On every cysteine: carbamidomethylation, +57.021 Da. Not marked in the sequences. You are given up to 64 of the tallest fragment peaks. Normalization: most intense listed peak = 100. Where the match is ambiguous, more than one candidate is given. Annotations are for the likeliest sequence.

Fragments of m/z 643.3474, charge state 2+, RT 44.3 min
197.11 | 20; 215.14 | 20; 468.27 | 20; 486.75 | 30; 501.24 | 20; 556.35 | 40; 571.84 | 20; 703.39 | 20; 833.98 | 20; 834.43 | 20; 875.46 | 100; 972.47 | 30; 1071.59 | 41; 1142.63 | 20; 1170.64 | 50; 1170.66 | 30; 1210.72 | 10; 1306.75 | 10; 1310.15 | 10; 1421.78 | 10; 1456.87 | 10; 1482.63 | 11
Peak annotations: 215.14 = y2; 703.39 = b6; 875.46 = b8; 972.47 = b9; 486.75 = b9++; 1071.59 = b10; 1170.64 = b11; 468.27 = b4-NH3; 1142.63 = a11
Ranking: {"RSIQAFGDPVVP": "90%"}
Modifications: none; Formula: C58H92N16O17; Calculated mass: 1284.6826 Da; Precursor error: -1.9 ppm; Matched intensity: 59%; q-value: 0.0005

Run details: Proteolysis: trypsin.